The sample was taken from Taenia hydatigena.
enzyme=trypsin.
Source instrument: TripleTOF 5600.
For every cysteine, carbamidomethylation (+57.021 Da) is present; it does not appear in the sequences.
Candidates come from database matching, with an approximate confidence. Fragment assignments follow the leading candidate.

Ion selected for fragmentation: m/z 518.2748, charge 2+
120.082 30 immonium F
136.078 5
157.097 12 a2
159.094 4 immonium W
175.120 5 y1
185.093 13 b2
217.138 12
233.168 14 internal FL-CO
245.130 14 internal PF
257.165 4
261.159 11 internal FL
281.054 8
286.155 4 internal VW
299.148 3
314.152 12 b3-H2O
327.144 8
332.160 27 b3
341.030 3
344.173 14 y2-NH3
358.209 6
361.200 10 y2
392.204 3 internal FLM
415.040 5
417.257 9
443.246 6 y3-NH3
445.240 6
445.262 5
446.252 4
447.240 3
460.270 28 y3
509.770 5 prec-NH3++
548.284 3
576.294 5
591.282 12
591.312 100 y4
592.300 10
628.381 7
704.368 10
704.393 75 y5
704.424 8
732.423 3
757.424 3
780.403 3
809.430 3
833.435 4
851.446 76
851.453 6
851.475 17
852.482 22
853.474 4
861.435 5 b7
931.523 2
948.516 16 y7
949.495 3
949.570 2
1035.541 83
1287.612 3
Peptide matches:
- SPFLMVWR	0.99
PTMs: none | Formula: C50H74N12O10S | Share of listed intensity explained: 52% | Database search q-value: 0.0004 | Residues the ladder does not order: none